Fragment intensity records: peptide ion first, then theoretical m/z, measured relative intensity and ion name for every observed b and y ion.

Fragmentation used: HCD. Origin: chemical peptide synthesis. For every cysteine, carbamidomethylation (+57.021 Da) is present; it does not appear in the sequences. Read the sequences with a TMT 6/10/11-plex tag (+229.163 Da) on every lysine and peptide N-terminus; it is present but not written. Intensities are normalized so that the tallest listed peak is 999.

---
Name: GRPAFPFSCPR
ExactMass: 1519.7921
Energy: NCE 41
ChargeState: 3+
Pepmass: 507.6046
mz_values: [175.119,222.150,272.172,287.192,306.195,379.729,382.181,428.256,432.202,443.293,501.790,519.234,545.306,625.321,666.303,758.451,763.356,910.424,981.461,1078.514]
intensity_values: [669,210,240,80,150,380,120,200,60,60,260,400,190,60,579,80,999,130,70,330]
annotation: ["y1","b2²⁺","y2","b1","b4²⁺","b5²⁺","y6²⁺","b6²⁺","y3","b2","b7²⁺","y4","b8²⁺","b9²⁺","y5","b5","y6","y7","y8","y9"]

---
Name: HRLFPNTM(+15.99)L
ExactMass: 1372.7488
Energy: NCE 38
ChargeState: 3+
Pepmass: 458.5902
mz_values: [132.102,262.169,279.137,318.711,367.229,392.245,440.771,497.793,523.330,548.317,621.834,783.483,994.578]
intensity_values: [130,100,30,60,40,739,130,999,20,310,10,30,30]
annotation: ["y1","b2²⁺","y2","b3²⁺","b1","b4²⁺","b5²⁺","b6²⁺","b2","b7²⁺","b8²⁺","b4","b6"]

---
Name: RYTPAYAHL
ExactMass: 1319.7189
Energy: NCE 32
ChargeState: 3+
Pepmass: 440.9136
mz_values: [132.102,193.639,269.161,325.695,336.179,340.198,374.221,386.271,409.740,491.271,503.261,526.790,574.298,595.319,650.382,671.351,818.472,981.536,1052.573]
intensity_values: [60,20,160,30,20,20,10,10,290,949,20,999,20,30,10,30,90,70,50]
annotation: ["y1","b1²⁺","y2","b3²⁺","y6²⁺","y3","b4²⁺","b1","b5²⁺","b6²⁺","y4","b7²⁺","y5","b8²⁺","b3","y6","b5","b6","b7"]

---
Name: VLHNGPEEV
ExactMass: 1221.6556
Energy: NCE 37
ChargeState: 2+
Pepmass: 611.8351
mz_values: [118.086,247.129,329.239,347.216,375.727,376.171,424.253,442.323,473.224,488.774,530.246,553.296,579.382,644.289,693.424,750.446,781.348]
intensity_values: [60,30,509,460,999,30,330,979,230,669,40,370,659,20,430,400,30]
annotation: ["y1","y2","b1","b4²⁺","b5²⁺","y3","b6²⁺","b2","y4","b7²⁺","y5","b8²⁺","b3","y6","b4","b5","y7"]

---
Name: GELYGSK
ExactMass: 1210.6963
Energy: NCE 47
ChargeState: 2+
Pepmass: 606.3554
mz_values: [287.192,376.276,416.234,463.308,520.329,529.318,683.393,692.382,749.403,796.477,836.435]
intensity_values: [340,390,999,170,360,579,170,190,90,50,60]
annotation: ["b1","y1","b2","y2","y3","b3","y4","b4","b5","y5","b6"]

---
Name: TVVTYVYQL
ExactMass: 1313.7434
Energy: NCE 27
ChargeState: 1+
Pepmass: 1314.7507
mz_values: [260.160,331.218,423.224,430.286,529.355,630.402,793.466,892.534,1055.597,1183.656]
intensity_values: [30,140,40,340,669,569,729,999,290,130]
annotation: ["y2","b1","y3","b2","b3","b4","b5","b6","b7","b8"]

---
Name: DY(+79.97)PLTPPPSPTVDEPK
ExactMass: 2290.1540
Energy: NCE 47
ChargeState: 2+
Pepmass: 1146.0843
mz_values: [345.197,376.276,473.328,588.227,602.371,648.356,685.280,717.398,798.364,816.466,917.514,1014.567,1198.652,1295.704]
intensity_values: [999,240,709,450,120,40,170,70,90,40,10,50,10,20]
annotation: ["b1","y1","y2","b2","y3","y10²⁺","b3","y4","b4","y5","y6","y7","y9","y10"]

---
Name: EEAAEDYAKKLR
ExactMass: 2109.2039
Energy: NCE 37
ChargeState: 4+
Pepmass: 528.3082
mz_values: [175.119,288.203,359.213,412.945,451.287,488.255,494.301,501.863,517.980,537.382,541.659,559.292,584.673,608.343,618.913,630.330,646.038,676.427,740.948,759.372,776.467,811.985,874.399,876.506]
intensity_values: [330,40,60,999,140,100,30,10,30,30,80,140,50,90,70,120,190,60,40,70,20,30,260,20]
annotation: ["y1","y2","b1","y6³⁺","y7³⁺","b2","y8³⁺","y4²⁺","y9³⁺","y5²⁺","y10³⁺","b3","y11³⁺","b10³⁺","y6²⁺","b4","b11³⁺","y7²⁺","y8²⁺","b5","y9²⁺","y10²⁺","b6","y11²⁺"]

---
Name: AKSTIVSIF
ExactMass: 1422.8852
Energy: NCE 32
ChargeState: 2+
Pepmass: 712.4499
mz_values: [166.086,279.170,423.776,480.318,529.852,573.368,629.910,846.545,959.629,1058.697,1145.729]
intensity_values: [20,30,100,290,509,999,250,30,60,70,60]
annotation: ["y1","y2","b4²⁺","b5²⁺","b6²⁺","b7²⁺","b8²⁺","b4","b5","b6","b7"]